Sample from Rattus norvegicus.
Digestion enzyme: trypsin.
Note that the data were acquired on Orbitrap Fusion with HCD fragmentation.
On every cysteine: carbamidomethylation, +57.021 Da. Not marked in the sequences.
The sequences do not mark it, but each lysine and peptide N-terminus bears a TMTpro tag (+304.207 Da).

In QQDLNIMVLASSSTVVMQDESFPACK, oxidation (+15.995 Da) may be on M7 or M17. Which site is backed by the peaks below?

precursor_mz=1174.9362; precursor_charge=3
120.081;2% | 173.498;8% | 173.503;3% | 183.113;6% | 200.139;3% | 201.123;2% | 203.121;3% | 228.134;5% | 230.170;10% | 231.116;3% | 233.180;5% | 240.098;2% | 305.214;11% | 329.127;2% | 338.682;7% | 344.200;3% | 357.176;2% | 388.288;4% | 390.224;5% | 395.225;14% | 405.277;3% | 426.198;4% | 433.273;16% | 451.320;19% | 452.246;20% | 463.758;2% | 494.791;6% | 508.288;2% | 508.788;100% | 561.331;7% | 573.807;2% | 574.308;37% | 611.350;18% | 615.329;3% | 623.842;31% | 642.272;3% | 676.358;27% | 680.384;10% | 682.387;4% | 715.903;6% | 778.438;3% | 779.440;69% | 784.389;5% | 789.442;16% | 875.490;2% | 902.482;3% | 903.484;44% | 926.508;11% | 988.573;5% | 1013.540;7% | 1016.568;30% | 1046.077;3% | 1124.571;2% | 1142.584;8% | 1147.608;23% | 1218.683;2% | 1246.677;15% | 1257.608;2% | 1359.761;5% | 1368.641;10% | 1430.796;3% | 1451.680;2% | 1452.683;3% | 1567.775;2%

The assignment to M17 agrees with b7 at 1147.608, b8 at 1246.677 and b9 at 1359.761, while the assignment to M7 does not. QQDLNIMVLASSSTVVM[Oxidation]QDESFPACK, with M17 as the site.

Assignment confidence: fairly confident, 90%
Peaks accounted for: immonium F (120.081) | internal TV-18 (183.113) | internal LN-28 (200.139) | internal TV (201.123) | internal MV-28 (203.121) | internal LN (228.134) | internal MV (231.116) | cleaved tag (305.214) | internal PAC (329.127) | internal IMV (344.200) | internal QDL (357.176) | y4^2 (390.224) | a1 (405.277) | b1 (433.273) | y1 (451.320) | y5^2 (463.758) | b2 (561.331) | y2 (611.350) | b3 (676.358) | y3 (682.387) | y4 (779.440) | b4 (789.442) | a5 (875.490) | b5 (903.484) | y5 (926.508) | a6 (988.573) | y6 (1013.540) | b6 (1016.568) | y7-18 (1124.571) | y7 (1142.584) | b7 (1147.608) | a8 (1218.683) | b8 (1246.677) | y8 (1257.608) | b9 (1359.761) | y9-17 (1368.641) | b10 (1430.796) | y11-64 (1567.775)